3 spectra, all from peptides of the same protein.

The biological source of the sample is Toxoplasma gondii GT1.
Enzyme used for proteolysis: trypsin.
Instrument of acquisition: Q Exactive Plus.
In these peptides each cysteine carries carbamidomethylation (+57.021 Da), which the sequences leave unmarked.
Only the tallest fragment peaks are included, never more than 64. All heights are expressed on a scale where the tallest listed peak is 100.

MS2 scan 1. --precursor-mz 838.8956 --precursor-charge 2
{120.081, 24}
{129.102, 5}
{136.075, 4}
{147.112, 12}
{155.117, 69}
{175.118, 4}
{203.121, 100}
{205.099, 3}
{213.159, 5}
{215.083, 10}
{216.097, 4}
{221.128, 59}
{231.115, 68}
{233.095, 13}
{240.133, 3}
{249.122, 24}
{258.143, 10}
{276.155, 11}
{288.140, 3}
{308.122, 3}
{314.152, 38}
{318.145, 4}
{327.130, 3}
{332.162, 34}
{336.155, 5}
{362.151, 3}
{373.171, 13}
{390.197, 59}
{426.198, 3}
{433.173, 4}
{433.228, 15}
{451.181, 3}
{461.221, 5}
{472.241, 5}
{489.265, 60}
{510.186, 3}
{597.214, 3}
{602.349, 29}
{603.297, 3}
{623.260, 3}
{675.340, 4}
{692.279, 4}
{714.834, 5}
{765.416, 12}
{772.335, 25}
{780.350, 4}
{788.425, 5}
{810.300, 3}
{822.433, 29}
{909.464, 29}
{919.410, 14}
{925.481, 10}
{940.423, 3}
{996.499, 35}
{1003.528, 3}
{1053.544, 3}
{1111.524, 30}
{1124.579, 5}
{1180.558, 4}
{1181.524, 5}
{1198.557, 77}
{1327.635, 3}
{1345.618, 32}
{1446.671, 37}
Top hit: VMTFSDSSGYIVNEK - 0.99
Interpreted peaks:
mz,ion
147.112,y1
276.155,y2
390.197,y3
489.265,y4
602.349,y5
765.416,y6
822.433,y7
909.464,y8
996.499,y9
1111.524,y10
1198.557,y11
1345.618,y12
1446.671,y13
231.115,b2
332.162,b3
129.102,y1-H2O
258.143,y2-H2O
373.171,y3-NH3
472.241,y4-NH3
1181.524,y11-NH3
714.834,y13-H2O++
780.350,y14-H2O++
314.152,b3-H2O
461.221,b4-H2O
203.121,a2
205.099,int. MT-CO
213.159,int. IV
215.083,int. MT-H2O
221.128,int. TF-CO
233.095,int. MT
249.122,int. TF
308.122,int. SGY
318.145,int. TFS-H2O
336.155,int. TFS
451.181,int. TFSD
120.081,immonium F
136.075,immonium Y

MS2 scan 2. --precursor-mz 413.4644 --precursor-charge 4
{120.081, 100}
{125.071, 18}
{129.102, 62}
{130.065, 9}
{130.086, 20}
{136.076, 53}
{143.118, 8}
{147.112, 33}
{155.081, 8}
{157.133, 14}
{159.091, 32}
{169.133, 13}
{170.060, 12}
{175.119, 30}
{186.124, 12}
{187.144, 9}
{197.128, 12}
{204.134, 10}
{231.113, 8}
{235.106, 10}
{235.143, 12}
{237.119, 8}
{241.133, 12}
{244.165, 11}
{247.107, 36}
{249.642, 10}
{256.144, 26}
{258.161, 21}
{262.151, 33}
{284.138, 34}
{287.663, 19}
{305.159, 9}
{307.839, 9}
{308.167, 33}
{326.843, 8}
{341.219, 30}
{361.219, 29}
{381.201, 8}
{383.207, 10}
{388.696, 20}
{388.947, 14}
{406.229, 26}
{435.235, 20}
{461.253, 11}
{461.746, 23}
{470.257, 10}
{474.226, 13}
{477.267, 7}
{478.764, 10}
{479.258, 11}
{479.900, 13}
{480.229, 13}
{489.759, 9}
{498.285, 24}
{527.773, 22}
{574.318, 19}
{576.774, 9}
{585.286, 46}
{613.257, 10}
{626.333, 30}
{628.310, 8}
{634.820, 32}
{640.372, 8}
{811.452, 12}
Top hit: VPWVDDQGKQHVSR - 0.99
Interpreted peaks:
mz,ion
175.119,y1
262.151,y2
361.219,y3
249.642,y4++
626.333,y5
811.452,y7
406.229,y7++
470.257,y8++
527.773,y9++
585.286,y10++
634.820,y11++
388.696,y13++++
197.128,b2
383.207,b3
305.159,y5-NH3++
461.253,y8-H2O++
461.746,y8-NH3++
576.774,y10-NH3++
169.133,a2
613.257,int. PWVDD
159.091,immonium W
388.947,y13++++ M+1

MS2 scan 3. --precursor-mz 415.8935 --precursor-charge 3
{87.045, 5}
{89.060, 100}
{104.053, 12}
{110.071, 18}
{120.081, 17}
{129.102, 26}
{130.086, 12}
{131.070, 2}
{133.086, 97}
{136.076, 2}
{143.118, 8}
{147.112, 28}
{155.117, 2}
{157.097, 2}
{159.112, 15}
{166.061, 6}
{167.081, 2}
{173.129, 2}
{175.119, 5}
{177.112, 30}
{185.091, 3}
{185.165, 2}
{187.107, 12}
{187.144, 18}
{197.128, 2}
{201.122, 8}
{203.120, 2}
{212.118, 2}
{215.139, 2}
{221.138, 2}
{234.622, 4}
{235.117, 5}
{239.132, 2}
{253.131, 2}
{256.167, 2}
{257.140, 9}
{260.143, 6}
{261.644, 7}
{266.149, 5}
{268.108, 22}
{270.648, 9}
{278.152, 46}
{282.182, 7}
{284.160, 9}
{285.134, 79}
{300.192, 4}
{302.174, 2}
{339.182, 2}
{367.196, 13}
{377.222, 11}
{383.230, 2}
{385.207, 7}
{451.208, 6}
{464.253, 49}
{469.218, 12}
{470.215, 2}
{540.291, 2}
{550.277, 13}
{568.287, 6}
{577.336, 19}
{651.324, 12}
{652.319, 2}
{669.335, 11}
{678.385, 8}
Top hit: FHPSVTLSVMK - 0.99
Interpreted peaks:
mz,ion
147.112,y1
278.152,y2
377.222,y3
464.253,y4
577.336,y5
678.385,y6
285.134,b2
469.218,b4
568.287,b5
669.335,b6
550.277,b10++
129.102,y1-H2O
130.086,y1-NH3
260.143,y2-H2O
451.208,b4-H2O
651.324,b6-H2O
257.140,a2
540.291,a5
157.097,int. PS-CO
159.112,int. SV-CO
167.081,int. PS-H2O
173.129,int. VT-CO
185.091,int. PS
187.107,int. SV
187.144,int. TL-CO
197.128,int. TL-H2O
201.122,int. VT
215.139,int. TL
235.117,int. HP
266.149,int. PSV-H2O
282.182,int. LSV-H2O
284.160,int. PSV
300.192,int. LSV
385.207,int. PSVT
104.053,immonium M
110.071,immonium H
120.081,immonium F

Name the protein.
glutamate dehydrogenase (NADP(+)) (TGGT1_293180, S7VXB8).

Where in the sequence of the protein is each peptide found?
VPWVDDQGKQHVSR (190-203), FHPSVTLSVMK (222-232), VMTFSDSSGYIVNEK (385-399).

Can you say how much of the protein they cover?
40 of 578 residues covered (7%).